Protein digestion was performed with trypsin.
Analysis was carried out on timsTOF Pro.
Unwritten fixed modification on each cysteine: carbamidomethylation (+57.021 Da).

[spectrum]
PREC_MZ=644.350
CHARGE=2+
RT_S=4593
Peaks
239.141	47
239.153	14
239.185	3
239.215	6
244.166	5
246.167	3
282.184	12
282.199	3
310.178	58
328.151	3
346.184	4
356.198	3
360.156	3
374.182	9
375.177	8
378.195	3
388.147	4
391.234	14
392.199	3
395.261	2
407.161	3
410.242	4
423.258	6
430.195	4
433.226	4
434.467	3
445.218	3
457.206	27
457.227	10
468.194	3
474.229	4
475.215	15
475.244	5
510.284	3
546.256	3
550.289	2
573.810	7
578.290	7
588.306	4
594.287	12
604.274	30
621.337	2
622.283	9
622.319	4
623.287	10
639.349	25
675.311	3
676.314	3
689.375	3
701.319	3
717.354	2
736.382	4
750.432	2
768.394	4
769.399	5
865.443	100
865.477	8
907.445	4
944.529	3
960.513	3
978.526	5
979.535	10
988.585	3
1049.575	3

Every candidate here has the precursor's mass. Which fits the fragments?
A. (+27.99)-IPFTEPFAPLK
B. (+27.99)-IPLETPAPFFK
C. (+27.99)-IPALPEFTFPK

Candidate C: (+27.99)-IPALPEFTFPK.

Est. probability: 0.90
Ion assignments:
y2 244.166
y3 391.234
y5 639.349
y6 768.394
y7 865.443
y7^2+ 433.226
y8 978.526
y9 1049.575
y10^2+ 573.810
b2 239.141
b3 310.178
b4 423.258
y5-18 621.337
y5-17 622.319
y8-18 960.513
a3 282.184
int. PEFTF 622.283